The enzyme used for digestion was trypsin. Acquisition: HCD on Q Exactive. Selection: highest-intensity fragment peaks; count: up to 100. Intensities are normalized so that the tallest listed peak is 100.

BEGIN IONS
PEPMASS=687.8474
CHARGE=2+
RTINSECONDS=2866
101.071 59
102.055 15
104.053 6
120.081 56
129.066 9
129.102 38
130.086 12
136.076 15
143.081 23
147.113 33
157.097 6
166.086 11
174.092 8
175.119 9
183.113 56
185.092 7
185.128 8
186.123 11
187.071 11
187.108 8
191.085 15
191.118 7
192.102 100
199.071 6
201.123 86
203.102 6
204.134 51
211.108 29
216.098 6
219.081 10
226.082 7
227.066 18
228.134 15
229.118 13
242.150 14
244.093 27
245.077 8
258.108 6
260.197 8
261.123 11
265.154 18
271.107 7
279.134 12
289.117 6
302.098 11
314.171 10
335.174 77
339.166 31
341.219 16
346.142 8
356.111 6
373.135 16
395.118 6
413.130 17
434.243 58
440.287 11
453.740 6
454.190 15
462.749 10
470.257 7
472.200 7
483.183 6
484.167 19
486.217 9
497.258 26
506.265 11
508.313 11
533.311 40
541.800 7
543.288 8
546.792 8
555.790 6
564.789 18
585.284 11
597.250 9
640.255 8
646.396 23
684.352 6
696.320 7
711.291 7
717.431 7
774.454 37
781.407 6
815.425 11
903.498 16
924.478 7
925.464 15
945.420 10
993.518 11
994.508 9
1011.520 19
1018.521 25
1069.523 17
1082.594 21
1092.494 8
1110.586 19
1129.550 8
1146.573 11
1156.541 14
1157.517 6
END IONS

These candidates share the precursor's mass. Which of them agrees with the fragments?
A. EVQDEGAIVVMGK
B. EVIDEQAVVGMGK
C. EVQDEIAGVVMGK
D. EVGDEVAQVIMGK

Option A: EVQDEGAIVVMGK. Per candidate, the matched b and y ions number 13 for A, 5 for B, 11 for C and 5 for D.

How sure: very strong
Peak annotations: 147.113 y1 | 204.134 y2 | 335.174 y3 | 434.243 y4 | 533.311 y5 | 646.396 y6 | 717.431 y7 | 774.454 y8 | 903.498 y9 | 1018.521 y10 | 1146.573 y11 | 229.118 b2 | 472.200 b4 | 129.102 y1-H2O | 130.086 y1-NH3 | 186.123 y2-H2O | 187.108 y2-NH3 | 1129.550 y11-NH3 | 564.789 y11-H2O++ | 211.108 b2-H2O | 339.166 b3-H2O | 454.190 b4-H2O | 640.255 b6-H2O | 711.291 b7-H2O | 102.055 a1 | 201.123 a2 | 242.150 internal-GAI | 258.108 internal-EGA | 302.098 internal-DEG | 341.219 internal-GAIV | 373.135 internal-QDE | 101.071 imm Q | 104.053 imm M